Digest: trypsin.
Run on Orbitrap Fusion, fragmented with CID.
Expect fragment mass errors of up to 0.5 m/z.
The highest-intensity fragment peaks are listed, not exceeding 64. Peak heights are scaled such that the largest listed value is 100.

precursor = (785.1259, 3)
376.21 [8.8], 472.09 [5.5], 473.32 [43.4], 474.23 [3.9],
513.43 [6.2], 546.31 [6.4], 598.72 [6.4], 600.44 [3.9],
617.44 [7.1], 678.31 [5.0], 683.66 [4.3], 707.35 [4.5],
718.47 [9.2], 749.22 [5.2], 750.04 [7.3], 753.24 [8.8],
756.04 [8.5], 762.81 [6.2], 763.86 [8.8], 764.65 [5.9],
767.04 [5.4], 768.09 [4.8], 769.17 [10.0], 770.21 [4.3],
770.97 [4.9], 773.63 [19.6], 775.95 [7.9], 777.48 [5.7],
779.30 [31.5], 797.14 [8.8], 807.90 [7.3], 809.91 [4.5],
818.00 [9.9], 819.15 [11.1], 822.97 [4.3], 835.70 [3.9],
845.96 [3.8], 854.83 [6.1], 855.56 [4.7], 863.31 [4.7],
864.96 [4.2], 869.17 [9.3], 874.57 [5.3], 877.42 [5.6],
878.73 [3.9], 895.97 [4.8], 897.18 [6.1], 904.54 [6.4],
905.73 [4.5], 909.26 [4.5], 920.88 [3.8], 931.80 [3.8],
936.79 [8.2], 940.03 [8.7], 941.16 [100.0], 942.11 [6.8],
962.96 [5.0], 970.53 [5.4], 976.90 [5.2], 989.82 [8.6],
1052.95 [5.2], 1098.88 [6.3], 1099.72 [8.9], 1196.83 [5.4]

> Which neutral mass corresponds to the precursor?
(m/z − 1.00728) × 3 = 2352.356 Da.

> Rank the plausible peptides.
[TMT6plex]-LGISPLMLAAMNGHTAAVK[TMT6plex]
Match probability: 90%
Competing matches: nothing close

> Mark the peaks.
376.21: y(1), 513.43: b(3), 546.31: y(3), 617.44: y(4), 718.47: y(5), 763.86: y(13)-NH3^2 or y(13)-H2O^2, 779.30: prec-H2O^3, 855.56: y(6), 869.17: b(15)^2, 877.42: y(15)^2, 904.54: b(16)^2, 940.03: b(17)^2, 989.82: b(18)^2, 1196.83: b(10)

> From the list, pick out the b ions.
b3, b10, b15, b16, b17 and b18.